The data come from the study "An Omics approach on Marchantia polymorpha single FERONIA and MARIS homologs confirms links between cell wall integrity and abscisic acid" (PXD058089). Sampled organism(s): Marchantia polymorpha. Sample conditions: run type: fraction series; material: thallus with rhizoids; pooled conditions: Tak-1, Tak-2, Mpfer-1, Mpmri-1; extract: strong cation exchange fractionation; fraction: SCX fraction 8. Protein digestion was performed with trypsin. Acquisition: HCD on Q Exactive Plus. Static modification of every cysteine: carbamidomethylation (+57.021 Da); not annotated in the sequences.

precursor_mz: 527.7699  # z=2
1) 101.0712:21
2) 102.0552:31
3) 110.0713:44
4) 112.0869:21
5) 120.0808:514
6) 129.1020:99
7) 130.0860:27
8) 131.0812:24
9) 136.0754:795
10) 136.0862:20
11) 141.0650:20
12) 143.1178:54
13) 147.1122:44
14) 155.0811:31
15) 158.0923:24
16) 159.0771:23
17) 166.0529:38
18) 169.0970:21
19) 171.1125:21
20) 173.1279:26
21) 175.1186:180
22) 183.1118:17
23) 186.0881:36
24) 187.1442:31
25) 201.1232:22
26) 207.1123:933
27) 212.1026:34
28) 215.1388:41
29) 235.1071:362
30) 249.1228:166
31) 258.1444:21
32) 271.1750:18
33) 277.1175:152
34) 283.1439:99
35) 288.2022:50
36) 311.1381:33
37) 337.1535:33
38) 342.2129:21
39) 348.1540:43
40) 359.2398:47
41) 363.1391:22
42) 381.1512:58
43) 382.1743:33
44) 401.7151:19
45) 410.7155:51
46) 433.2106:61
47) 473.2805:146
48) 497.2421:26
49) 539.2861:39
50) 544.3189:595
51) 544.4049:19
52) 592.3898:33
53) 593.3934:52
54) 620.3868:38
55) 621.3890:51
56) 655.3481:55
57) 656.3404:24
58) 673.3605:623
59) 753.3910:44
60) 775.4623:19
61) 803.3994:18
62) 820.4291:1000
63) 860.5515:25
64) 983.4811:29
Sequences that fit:
- AYFEANALR | very high
Chemical formula: C48H71N13O14; Intensity explained: 83%; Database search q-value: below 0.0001; Measured neutral mass: 1053.525 Da
Fragment annotation: {"102.0552": "immonium E", "112.0869": "immonium R-NH3", "120.0808": "immonium F", "136.0754": "immonium Y", "158.0923": "y1-NH3+", "175.1186": "y1+", "186.0881": "AN internal", "207.1123": "a2+", "235.1071": "b2+", "249.1228": "FE-CO internal", "271.1750": "y2-NH3+", "277.1175": "FE internal", "283.1439": "YF-CO internal", "288.2022": "y2+", "311.1381": "YF internal", "342.2129": "y3-NH3+", "348.1540": "FEA internal", "359.2398": "y3+", "382.1743": "b3+", "401.7151": "y7-H2O++", "410.7155": "y7++", "473.2805": "y4+", "544.3189": "y5+", "655.3481": "y6-H2O+", "656.3404": "y6-NH3+", "673.3605": "y6+", "803.3994": "y7-NH3+", "820.4291": "y7+"}